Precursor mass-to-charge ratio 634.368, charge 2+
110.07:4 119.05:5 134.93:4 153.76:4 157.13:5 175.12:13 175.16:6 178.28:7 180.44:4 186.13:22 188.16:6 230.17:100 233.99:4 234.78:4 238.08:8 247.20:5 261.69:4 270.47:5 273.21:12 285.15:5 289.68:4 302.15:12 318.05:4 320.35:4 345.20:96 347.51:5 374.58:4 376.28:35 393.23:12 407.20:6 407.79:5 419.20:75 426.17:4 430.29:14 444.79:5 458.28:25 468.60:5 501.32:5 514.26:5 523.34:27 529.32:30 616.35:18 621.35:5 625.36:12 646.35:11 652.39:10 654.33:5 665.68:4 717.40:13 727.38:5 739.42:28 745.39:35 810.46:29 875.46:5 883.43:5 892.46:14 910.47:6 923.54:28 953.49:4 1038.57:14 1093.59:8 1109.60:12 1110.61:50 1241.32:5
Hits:
1. [TMT6plex]-DIASEFK[TMT6plex]: 99%
Formula: C52[13C]8H96N10[15N]2O17
Calculated monoisotopic mass: 1266.7225 Da
Intensity explained: 56%
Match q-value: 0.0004
Taxon: Mus musculus
Residues whose order the peaks leave open: none
Matched peaks:
110.07 4 unassigned
119.05 5 unassigned
134.93 4 unassigned
153.76 4 unassigned
157.13 5 unassigned
175.12 13 unassigned
175.16 6 unassigned
178.28 7 unassigned
180.44 4 unassigned
186.13 22 unassigned
188.16 6 unassigned
230.17 100 cleaved tag
233.99 4 unassigned
234.78 4 unassigned
238.08 8 unassigned
247.20 5 unassigned
261.69 4 unassigned
270.47 5 unassigned
273.21 12 unassigned
285.15 5 unassigned
289.68 4 unassigned
302.15 12 unassigned
318.05 4 unassigned
320.35 4 unassigned
345.20 96 b1
347.51 5 unassigned
374.58 4 unassigned
376.28 35 y1
393.23 12 unassigned
407.20 6 unassigned
407.79 5 unassigned
419.20 75 unassigned
426.17 4 unassigned
430.29 14 a2
444.79 5 unassigned
458.28 25 b2
468.60 5 unassigned
501.32 5 a3
514.26 5 unassigned
523.34 27 y2
529.32 30 b3
616.35 18 b4
621.35 5 unassigned
625.36 12 prec-H2O(2+)
646.35 11 unassigned
652.39 10 y3
654.33 5 unassigned
665.68 4 unassigned
717.40 13 a5
727.38 5 b5-H2O
739.42 28 y4
745.39 35 b5
810.46 29 y5
875.46 5 unassigned
883.43 5 unassigned
892.46 14 b6
910.47 6 unassigned
923.54 28 y6
953.49 4 unassigned
1038.57 14 unassigned
1093.59 8 unassigned
1109.60 12 unassigned
1110.61 50 unassigned
1241.32 5 unassigned

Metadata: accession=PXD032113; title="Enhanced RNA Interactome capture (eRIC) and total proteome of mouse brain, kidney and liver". The sample comes from Mus musculus. The sample: strain: C57BL/6J; genotype: wild type. Digestion of the proteins employed trypsin. Instrument of acquisition: Orbitrap Fusion Lumos.